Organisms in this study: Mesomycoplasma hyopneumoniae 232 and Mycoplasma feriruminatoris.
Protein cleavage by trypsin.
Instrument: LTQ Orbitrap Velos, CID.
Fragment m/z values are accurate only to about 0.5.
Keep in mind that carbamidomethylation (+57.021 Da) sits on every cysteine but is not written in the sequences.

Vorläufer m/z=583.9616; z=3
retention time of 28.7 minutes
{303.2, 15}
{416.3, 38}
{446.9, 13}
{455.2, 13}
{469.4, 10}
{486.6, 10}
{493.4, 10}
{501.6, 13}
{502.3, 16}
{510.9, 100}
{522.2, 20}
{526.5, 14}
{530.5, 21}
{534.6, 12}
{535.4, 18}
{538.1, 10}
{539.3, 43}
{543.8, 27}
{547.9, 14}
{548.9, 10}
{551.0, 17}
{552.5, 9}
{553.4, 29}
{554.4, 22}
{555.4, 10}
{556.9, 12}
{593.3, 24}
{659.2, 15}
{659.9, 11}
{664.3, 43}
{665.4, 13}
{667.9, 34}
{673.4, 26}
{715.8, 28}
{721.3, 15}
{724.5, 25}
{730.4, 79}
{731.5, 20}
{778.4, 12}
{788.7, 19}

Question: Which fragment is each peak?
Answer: y(2) +QR = 303.2 | y(3) +I = 416.3 | y(6) +SGL = 673.4 | y(7) +G = 730.4 | y(11)++ = 543.8 | b(4) = 522.2 | b(5) +A = 593.3 | b(6) +A = 664.3 | b(7) +G = 721.3 | b(8) +G = 778.4 | b(9)++ +N = 446.9 | b(10)++ +Q = 510.9 | b(11)++ +G = 539.3 | b(14)++ +SGL = 667.9 | b(15)++ +I = 724.5 | b(6) M+1 = 665.4 | y(7) M+1 = 731.5

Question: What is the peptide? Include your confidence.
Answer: HQQQAAGGNQGSGLIQR 99%

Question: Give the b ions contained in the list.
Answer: b4, b5, b6, b7, b8, b9, b10, b11, b14 and b15.

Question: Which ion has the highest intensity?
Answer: It is b(10)++ at m/z 510.9: the first 10 residues (HQQQAAGGNQ), charge 2+.

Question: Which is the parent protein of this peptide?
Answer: Uncharacterized protein (mhp493, Q600G2, Mesomycoplasma hyopneumoniae), residues 1380 to 1396.

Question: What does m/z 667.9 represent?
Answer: m/z 667.9, ion b(14)++, the first 14 residues (HQQQAAGGNQGSGL), charge 2+.